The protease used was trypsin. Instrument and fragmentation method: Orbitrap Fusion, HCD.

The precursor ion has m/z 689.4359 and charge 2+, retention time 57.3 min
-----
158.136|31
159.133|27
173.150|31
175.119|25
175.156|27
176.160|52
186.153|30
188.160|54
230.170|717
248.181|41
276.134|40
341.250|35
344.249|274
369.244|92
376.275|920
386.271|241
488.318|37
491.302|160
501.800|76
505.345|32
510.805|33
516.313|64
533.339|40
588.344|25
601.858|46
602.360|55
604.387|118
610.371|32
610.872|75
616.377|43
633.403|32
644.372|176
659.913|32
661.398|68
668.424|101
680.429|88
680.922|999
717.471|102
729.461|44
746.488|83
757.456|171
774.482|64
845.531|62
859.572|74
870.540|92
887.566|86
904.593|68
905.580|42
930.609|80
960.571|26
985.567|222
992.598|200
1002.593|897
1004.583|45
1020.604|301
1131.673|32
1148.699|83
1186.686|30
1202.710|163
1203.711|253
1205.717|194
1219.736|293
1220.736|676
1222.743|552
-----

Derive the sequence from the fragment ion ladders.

Since the precursor at m/z 689.4359 has charge 2+, its neutral mass is 1376.857 Da.

Reading from the C-terminal end, the y series starts at water plus a proton (19.018):
y1 376.275: +357.257 = K(+229.16)
y2 491.302: +115.027 = D
y3 604.387: +113.085 = L/I
y4 717.471: +113.084 = L/I
y5 845.531: +128.060 = Q
y6 992.598: +147.067 = F
Interval from the last y ion to the full peptide (MH+): 385.27 = R with the terminal +229.16

b ions, from the N-terminus, starting at a proton (1.007):
b1 386.271: +385.264 = R with the terminal +229.16
b2 533.339: +147.068 = F
b3 661.398: +128.059 = Q
b4 774.482: +113.084 = L/I
b5 887.566: +113.084 = L/I
b6 1002.593: +115.027 = D
MH+ - H2O - last b ion: 357.26 = K(+229.16)

The spectrum is assigned to (tmt)-RFQLIDK(tmt), calculated mass 1376.855 Da. The ladders do not distinguish L from I.

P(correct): 99%
Ion assignments: 230.170 (intact tag), 276.134 (int(FQ)), 376.275 (y1), 386.271 (b1), 491.302 (y2), 501.800 (b6^2+), 505.345 (a2), 516.313 (b2-NH3), 533.339 (b2), 604.387 (y3), 633.403 (a3), 644.372 (b3-NH3), 661.398 (b3), 680.429 (prec-H2O^2+), 680.922 (prec-NH3^2+), 717.471 (y4), 746.488 (a4), 757.456 (b4-NH3), 774.482 (b4), 845.531 (y5), 859.572 (a5), 870.540 (b5-NH3), 887.566 (b5), 985.567 (b6-NH3), 992.598 (y6), 1002.593 (b6)